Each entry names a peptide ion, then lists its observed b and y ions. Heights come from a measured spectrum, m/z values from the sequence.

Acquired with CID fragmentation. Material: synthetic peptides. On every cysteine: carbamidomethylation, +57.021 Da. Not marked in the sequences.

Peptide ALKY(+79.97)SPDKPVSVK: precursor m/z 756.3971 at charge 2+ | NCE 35
246.181 <20> y2 / 313.223 <40> b3 / 333.213 <130> y3 /
428.186 <10> b7^2+ / 432.282 <30> y4 / 435.258 <20> y8^2+ /
478.774 <20> y9^2+ / 492.234 <10> b8^2+ / 529.334 <770> y5 /
540.760 <20> b9^2+ / 556.253 <700> b4 / 590.294 <50> b10^2+ /
600.289 <180> y10^2+ / 633.810 <50> b11^2+ / 643.285 <530> b5 /
657.429 <940> y6 / 664.336 <1000> y11^2+ / 683.344 <380> b12^2+ /
720.879 <220> y12^2+ / 740.338 <130> b6 / 772.456 <60> y7 /
855.365 <870> b7 / 869.509 <670> y8 / 956.541 <700> y9 /
983.460 <560> b8 / 1179.581 <270> b10 / 1199.571 <690> y10 /
1266.613 <40> b11 / 1327.666 <30> y11 / 1365.681 <80> b12

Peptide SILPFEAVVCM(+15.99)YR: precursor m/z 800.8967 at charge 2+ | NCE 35
314.207 <20> b3 / 338.182 <10> y2 / 485.218 <30> y3 /
644.297 <1000> y10^2+ / 645.248 <180> y4 / 687.371 <30> b6 /
700.839 <350> y11^2+ / 744.317 <170> y5 / 758.408 <30> b7 /
843.385 <80> y6 / 857.477 <40> b8 / 914.422 <90> y7 /
956.545 <50> b9 / 1043.465 <40> y8 / 1116.576 <20> b10 /
1190.533 <20> y9 / 1263.611 <10> b11 / 1287.586 <210> y10 /
1400.670 <10> y11 / 1426.675 <30> b12

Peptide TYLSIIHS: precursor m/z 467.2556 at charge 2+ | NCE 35
243.109 <40> y2 / 265.118 <470> b2 / 335.200 <20> y6^2+ /
356.193 <70> y3 / 378.202 <150> b3 / 414.734 <80> b7^2+ /
416.732 <20> y7^2+ / 556.309 <340> y5 / 578.318 <40> b5 /
669.393 <1000> y6 / 691.403 <10> b6